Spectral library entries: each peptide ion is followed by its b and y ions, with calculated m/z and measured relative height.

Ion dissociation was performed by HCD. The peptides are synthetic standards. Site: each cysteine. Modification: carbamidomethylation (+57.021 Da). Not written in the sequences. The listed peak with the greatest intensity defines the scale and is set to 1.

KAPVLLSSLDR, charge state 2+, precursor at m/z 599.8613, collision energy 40
Mz 175.119 | rel_int 0.52 | id y_1
Mz 200.139 | rel_int 0.09 | id b_2
Mz 290.146 | rel_int 0.03 | id y_2
Mz 355.234 | rel_int 0.01 | id b_7++
Mz 403.230 | rel_int 0.03 | id y_3
Mz 490.262 | rel_int 0.11 | id y_4
Mz 500.295 | rel_int 0.07 | id y_9++
Mz 577.294 | rel_int 0.53 | id y_5
Mz 690.378 | rel_int 0.59 | id y_6
Mz 803.462 | rel_int 1.00 | id y_7
Mz 902.531 | rel_int 0.33 | id y_8
Mz 999.583 | rel_int 0.57 | id y_9
Mz 1070.620 | rel_int 0.20 | id y_10

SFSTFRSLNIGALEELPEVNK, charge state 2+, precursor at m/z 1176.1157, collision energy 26
Mz 147.113 | rel_int 0.05 | id y_1
Mz 235.108 | rel_int 0.02 | id b_2
Mz 261.156 | rel_int 0.27 | id y_2
Mz 360.224 | rel_int 0.17 | id y_3
Mz 586.320 | rel_int 1.00 | id y_5
Mz 697.875 | rel_int 0.04 | id b_13++
Mz 699.404 | rel_int 0.25 | id y_6
Mz 726.357 | rel_int 0.06 | id b_6
Mz 762.396 | rel_int 0.06 | id b_14++
Mz 826.918 | rel_int 0.10 | id b_15++
Mz 828.446 | rel_int 0.08 | id y_7
Mz 883.460 | rel_int 0.05 | id b_16++
Mz 926.473 | rel_int 0.06 | id b_8
Mz 957.489 | rel_int 0.11 | id y_8
Mz 1040.516 | rel_int 0.06 | id b_9
Mz 1059.066 | rel_int 0.05 | id y_19++
Mz 1103.063 | rel_int 0.04 | id b_20++
Mz 1153.600 | rel_int 0.26 | id b_10
Mz 1198.631 | rel_int 0.15 | id y_11
Mz 1210.621 | rel_int 0.04 | id b_11
Mz 1281.659 | rel_int 0.16 | id b_12
Mz 1311.715 | rel_int 0.04 | id y_12
Mz 1394.743 | rel_int 0.11 | id b_13
Mz 1425.758 | rel_int 0.05 | id y_13
Mz 1523.785 | rel_int 0.10 | id b_14
Mz 1625.875 | rel_int 0.04 | id y_15
Mz 1652.828 | rel_int 0.34 | id b_15
Mz 1765.912 | rel_int 0.73 | id b_16
Mz 1992.007 | rel_int 0.08 | id b_18

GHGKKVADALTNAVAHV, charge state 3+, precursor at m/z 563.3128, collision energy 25
Mz 118.086 | rel_int 0.16 | id y_1
Mz 255.145 | rel_int 0.32 | id y_2
Mz 326.182 | rel_int 0.19 | id y_3
Mz 339.706 | rel_int 0.12 | id b_7++
Mz 356.193 | rel_int 0.17 | id y_7++
Mz 397.219 | rel_int 0.35 | id b_8++
Mz 412.735 | rel_int 0.05 | id y_8++
Mz 425.251 | rel_int 0.17 | id y_4
Mz 432.738 | rel_int 0.44 | id b_9++
Mz 489.280 | rel_int 1.00 | id b_10++
Mz 496.288 | rel_int 0.26 | id y_5
Mz 539.804 | rel_int 0.51 | id b_11++
Mz 596.825 | rel_int 0.16 | id b_12++
Mz 607.367 | rel_int 0.05 | id b_6
Mz 610.331 | rel_int 0.53 | id y_6
Mz 632.344 | rel_int 0.31 | id b_13++
Mz 678.405 | rel_int 0.05 | id b_7
Mz 681.878 | rel_int 0.14 | id b_14++
Mz 711.378 | rel_int 0.89 | id y_7
Mz 717.397 | rel_int 0.31 | id b_15++
Mz 785.926 | rel_int 0.06 | id b_16++
Mz 824.462 | rel_int 0.16 | id y_8
Mz 864.469 | rel_int 0.09 | id b_9
Mz 895.500 | rel_int 0.12 | id y_9
Mz 977.553 | rel_int 0.10 | id b_10
Mz 1010.527 | rel_int 0.05 | id y_10

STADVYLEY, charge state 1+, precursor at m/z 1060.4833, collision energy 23
Mz 189.087 | rel_int 0.01 | id b_2
Mz 311.124 | rel_int 0.14 | id y_2
Mz 375.151 | rel_int 0.27 | id b_4
Mz 424.208 | rel_int 0.08 | id y_3
Mz 474.219 | rel_int 0.70 | id b_5
Mz 587.271 | rel_int 0.54 | id y_4
Mz 637.283 | rel_int 1.00 | id b_6
Mz 686.340 | rel_int 0.08 | id y_5
Mz 750.367 | rel_int 0.98 | id b_7
Mz 801.367 | rel_int 0.02 | id y_6
Mz 872.404 | rel_int 0.03 | id y_7
Mz 879.409 | rel_int 0.92 | id b_8

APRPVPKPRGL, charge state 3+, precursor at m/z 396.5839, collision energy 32
Mz 163.103 | rel_int 0.01 | id b_3++
Mz 211.629 | rel_int 0.03 | id b_4++
Mz 221.642 | rel_int 0.04 | id y_4++
Mz 261.163 | rel_int 0.02 | id b_5++
Mz 325.198 | rel_int 0.09 | id b_3
Mz 334.216 | rel_int 0.06 | id y_6++
Mz 345.224 | rel_int 0.01 | id y_3
Mz 422.251 | rel_int 0.01 | id b_4
Mz 442.277 | rel_int 1.00 | id y_4
Mz 510.327 | rel_int 0.02 | id y_9++
Mz 521.319 | rel_int 0.69 | id b_5
Mz 558.854 | rel_int 0.17 | id y_10++
Mz 570.372 | rel_int 0.14 | id y_5
Mz 667.425 | rel_int 0.28 | id y_6
Mz 746.467 | rel_int 0.03 | id b_7
Mz 863.546 | rel_int 0.03 | id y_8